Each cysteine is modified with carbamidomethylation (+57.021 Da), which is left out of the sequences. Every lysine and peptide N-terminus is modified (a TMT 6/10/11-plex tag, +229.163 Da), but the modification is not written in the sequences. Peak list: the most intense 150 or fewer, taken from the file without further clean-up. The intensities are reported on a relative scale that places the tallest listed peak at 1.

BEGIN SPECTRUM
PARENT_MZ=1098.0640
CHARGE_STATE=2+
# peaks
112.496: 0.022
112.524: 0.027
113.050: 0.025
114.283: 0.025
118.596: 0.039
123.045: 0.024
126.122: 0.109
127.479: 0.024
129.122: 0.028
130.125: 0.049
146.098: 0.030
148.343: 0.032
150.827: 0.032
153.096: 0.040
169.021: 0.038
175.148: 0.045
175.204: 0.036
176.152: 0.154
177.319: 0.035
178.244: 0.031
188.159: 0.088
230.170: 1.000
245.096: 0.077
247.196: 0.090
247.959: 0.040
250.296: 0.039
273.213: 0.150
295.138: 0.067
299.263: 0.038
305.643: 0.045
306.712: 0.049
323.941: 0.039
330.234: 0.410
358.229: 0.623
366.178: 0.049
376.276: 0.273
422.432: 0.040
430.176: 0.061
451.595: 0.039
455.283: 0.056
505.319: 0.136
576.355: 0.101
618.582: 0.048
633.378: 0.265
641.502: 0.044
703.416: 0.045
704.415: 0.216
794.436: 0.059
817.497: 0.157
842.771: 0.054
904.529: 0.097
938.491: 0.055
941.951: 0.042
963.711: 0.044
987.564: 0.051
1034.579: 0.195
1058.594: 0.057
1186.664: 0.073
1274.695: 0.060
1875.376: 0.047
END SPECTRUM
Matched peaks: y1 +K (376.28), y2 +E (505.32), y3 +A (576.36), y4 +G (633.38), y5 +A (704.42), y6 +L (817.50), y7 +S (904.53), b1 +Q (358.23), b2 +P (455.28), y8-CH4SO (987.56), y11-CH4SO (1186.66), b6-CH4SO (794.44), b8-CH4SO (938.49), a1 (330.23), int(PM(ox)) (245.10), int(PM(ox)NA) (430.18), cleaved tag (230.17), tag reporter (126.12)
Suggested sequence: QPM(ox)NAASGAAM(ox)SLAGAEK (near certain)
Modified residues: oxidation on M3 and oxidation on M11
Molecular formula: C85[13C]8H157N23[15N]2O31S2
Theoretical neutral mass: 2194.1128 Da
Matched intensity: 64%
Cleavages seen: 9 of 17
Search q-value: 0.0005
From protein: Amino acid transporter heavy chain SLC3A2 (SLC3A2, P08195)
Residues: 123-140
Species: Homo sapiens

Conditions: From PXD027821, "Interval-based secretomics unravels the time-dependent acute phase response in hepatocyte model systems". Sample organism: Homo sapiens. The sample: material: secretome (cell culture supernatant). The peptides result from digestion with trypsin. The mass spectrometer used for acquisition was Q Exactive.